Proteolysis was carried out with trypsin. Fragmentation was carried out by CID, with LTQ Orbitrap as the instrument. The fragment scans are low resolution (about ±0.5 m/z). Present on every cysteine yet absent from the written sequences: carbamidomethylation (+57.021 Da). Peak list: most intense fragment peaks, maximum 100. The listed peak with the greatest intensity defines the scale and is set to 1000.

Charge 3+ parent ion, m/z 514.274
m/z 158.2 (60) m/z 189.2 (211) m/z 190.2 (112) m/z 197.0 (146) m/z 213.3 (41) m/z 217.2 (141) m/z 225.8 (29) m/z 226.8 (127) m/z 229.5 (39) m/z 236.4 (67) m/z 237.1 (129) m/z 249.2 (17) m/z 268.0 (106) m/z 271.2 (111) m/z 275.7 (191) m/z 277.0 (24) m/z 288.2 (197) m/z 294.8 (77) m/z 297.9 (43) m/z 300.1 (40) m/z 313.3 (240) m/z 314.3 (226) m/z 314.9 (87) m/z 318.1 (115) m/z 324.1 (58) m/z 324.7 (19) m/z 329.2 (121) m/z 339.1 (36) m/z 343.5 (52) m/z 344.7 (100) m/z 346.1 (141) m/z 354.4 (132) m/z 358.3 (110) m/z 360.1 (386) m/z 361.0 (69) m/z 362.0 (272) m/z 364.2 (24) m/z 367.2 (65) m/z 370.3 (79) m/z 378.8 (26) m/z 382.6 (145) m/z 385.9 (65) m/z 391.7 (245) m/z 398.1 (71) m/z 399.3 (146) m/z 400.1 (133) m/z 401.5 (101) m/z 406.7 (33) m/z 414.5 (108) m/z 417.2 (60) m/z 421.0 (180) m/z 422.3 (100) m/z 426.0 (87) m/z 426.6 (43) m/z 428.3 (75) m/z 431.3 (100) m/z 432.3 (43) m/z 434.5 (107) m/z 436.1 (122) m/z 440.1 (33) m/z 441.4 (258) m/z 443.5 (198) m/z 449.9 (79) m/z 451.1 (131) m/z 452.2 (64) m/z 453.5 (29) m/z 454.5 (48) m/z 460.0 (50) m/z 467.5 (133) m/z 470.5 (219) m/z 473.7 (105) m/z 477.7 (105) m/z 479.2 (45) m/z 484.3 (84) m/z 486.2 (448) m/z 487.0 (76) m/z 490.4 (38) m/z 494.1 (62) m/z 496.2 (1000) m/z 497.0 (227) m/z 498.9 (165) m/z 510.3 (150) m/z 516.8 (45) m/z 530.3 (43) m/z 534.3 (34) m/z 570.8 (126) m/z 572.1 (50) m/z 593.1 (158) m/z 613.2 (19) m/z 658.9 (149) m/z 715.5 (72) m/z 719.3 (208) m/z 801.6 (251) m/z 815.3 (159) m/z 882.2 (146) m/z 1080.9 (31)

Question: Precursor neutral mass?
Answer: 1539.800 Da; that is (m/z − 1.00728) times 3.

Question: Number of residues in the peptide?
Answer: The peptide is 12 residues long.

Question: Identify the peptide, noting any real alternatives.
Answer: KVETNFYEEILR
Certainty: very high

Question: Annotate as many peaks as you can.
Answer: 288.2 [y2], 530.3 [y4], 593.1 [y9^2+], 572.1 [b5], 719.3 [b6], 360.1 [b6^2+], 882.2 [b7], 570.8 [b9^2+], 339.1 [b3-H2O], 440.1 [b4-H2O], 329.2 [a3]

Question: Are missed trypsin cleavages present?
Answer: Yes; the enzyme missed 1, after K1.

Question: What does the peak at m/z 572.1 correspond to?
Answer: The identity of the m/z 572.1 peak is b5: the first 5 residues (KVETN), charge 1+.

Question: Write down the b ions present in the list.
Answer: b5, b6, b7 and b9.